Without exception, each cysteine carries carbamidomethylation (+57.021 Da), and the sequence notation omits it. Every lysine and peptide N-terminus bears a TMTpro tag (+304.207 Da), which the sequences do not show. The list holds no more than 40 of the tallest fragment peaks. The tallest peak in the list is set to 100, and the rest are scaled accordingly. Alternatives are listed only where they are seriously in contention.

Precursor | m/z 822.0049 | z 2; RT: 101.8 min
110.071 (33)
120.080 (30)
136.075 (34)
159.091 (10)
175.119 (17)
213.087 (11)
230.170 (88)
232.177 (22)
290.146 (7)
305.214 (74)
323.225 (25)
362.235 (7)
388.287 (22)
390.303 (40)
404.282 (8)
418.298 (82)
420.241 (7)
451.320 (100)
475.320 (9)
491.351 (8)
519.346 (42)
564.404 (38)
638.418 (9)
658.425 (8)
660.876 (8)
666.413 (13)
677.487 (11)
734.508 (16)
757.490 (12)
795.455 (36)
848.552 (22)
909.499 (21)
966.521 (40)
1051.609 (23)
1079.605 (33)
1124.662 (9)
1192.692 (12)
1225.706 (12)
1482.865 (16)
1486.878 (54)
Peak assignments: 451.320: y1 | 564.404: y2 | 677.487: y3 | 734.508: y4 | 848.552: y5 | 1124.662: y7 | 1225.706: y8 | 418.298: b1 | 519.346: b2 | 666.413: b3 | 795.455: b4 | 909.499: b5 | 966.521: b6 | 1079.605: b7 | 1192.692: b8 | 390.303: a1 | 491.351: a2 | 638.418: a3 | 1051.609: a7 | 120.080: immonium F | 305.214: intact tag
Peptide matches:
1. LTFENGLLK (99%)
Modifications: only the fixed ones
Monoisotopic mass: 1641.9951 Da
Precursor error: +0.1 ppm
Backbone bonds with an ion: 8 of 8
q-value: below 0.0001
Taxon: Mus musculus
Neutral mass: 1641.995 Da
Stretches of unproven order: none

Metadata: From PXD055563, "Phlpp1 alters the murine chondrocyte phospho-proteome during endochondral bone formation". The sample is from Mus musculus. The sample: material: chondrocytes; extract: total protein (unenriched); fraction: 05. The digestion used trypsin. What were the spectra measured on? Orbitrap Fusion Lumos.